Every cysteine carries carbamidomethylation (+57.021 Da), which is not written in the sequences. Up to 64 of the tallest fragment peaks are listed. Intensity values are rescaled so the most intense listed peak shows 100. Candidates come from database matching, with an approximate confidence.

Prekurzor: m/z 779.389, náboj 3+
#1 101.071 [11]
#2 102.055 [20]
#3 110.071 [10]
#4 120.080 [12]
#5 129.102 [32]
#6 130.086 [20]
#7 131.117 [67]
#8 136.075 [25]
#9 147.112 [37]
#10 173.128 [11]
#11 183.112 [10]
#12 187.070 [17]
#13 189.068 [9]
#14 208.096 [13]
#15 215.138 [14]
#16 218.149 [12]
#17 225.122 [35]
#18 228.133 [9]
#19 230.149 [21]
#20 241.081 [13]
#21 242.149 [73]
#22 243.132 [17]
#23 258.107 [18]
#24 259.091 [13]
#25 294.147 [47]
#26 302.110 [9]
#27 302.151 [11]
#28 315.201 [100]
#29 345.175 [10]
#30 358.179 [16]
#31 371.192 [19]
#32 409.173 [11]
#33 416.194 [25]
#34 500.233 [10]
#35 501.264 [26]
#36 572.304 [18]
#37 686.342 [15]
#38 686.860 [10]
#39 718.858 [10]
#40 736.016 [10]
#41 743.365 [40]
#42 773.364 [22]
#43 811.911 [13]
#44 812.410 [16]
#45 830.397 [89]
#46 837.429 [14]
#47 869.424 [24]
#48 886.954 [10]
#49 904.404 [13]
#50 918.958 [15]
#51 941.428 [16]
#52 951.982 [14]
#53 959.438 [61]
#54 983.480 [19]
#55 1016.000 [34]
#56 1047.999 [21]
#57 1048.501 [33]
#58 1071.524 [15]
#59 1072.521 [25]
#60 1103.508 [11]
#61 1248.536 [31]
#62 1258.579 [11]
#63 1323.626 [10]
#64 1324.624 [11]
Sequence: LQEEVDSVIGDRFPTIQDM[Oxidation]K - 99%
Molecular formula: C100H162N26O36S
Share of listed intensity explained: 50%
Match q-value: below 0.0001
Precursor neutral mass: 2335.145 Da
Residues whose order the peaks leave open: L1-Q2, S7-V8, G10-Q17
Peak assignments:
#1 101.071 [11] [immonium Q]
#2 102.055 [20] [immonium E]
#3 110.071 [10] [n/a]
#4 120.080 [12] [immonium F]
#5 129.102 [32] [y1-H2O]
#6 130.086 [20] [y1-NH3]
#7 131.117 [67] [n/a]
#8 136.075 [25] [n/a]
#9 147.112 [37] [y1]
#10 173.128 [11] [n/a]
#11 183.112 [10] [n/a]
#12 187.070 [17] [n/a]
#13 189.068 [9] [n/a]
#14 208.096 [13] [n/a]
#15 215.138 [14] [n/a]
#16 218.149 [12] [n/a]
#17 225.122 [35] [b2-NH3]
#18 228.133 [9] [n/a]
#19 230.149 [21] [y2-CH4SO]
#20 241.081 [13] [n/a]
#21 242.149 [73] [b2]
#22 243.132 [17] [n/a]
#23 258.107 [18] [n/a]
#24 259.091 [13] [n/a]
#25 294.147 [47] [y2]
#26 302.110 [9] [n/a]
#27 302.151 [11] [n/a]
#28 315.201 [100] [n/a]
#29 345.175 [10] [y3-CH4SO]
#30 358.179 [16] [n/a]
#31 371.192 [19] [b3]
#32 409.173 [11] [y3]
#33 416.194 [25] [y7-NH3(2+)]
#34 500.233 [10] [b4]
#35 501.264 [26] [n/a]
#36 572.304 [18] [n/a]
#37 686.342 [15] [n/a]
#38 686.860 [10] [y12-CH4SO(2+)]
#39 718.858 [10] [y12(2+)]
#40 736.016 [10] [n/a]
#41 743.365 [40] [n/a]
#42 773.364 [22] [n/a]
#43 811.911 [13] [y14(2+)]
#44 812.410 [16] [y14(2+) M+1]
#45 830.397 [89] [y7-H2O]
#46 837.429 [14] [y15-CH4SO(2+)]
#47 869.424 [24] [y15(2+)]
#48 886.954 [10] [y16-CH4SO(2+)]
#49 904.404 [13] [n/a]
#50 918.958 [15] [y16(2+)]
#51 941.428 [16] [n/a]
#52 951.982 [14] [n/a]
#53 959.438 [61] [n/a]
#54 983.480 [19] [y17(2+)]
#55 1016.000 [34] [y18-CH4SO(2+)]
#56 1047.999 [21] [y18(2+)]
#57 1048.501 [33] [y18(2+) M+1]
#58 1071.524 [15] [n/a]
#59 1072.521 [25] [n/a]
#60 1103.508 [11] [y19-NH3(2+)]
#61 1248.536 [31] [n/a]
#62 1258.579 [11] [n/a]
#63 1323.626 [10] [y11]
#64 1324.624 [11] [b12-NH3]

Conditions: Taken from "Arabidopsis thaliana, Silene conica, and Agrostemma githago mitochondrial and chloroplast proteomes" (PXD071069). Sample details: organism: Arabidopsis thaliana; strain: Col-0; material: purified chloroplasts from rosette leaves; time: about 9 weeks after sowing; medium: potting mix, short day (10 h light); extract: PreOmics iST lysis, S-trap tryptic digest. Enzyme used for proteolysis: trypsin. MS2 spectra: HCD, acquired on Q Exactive HF.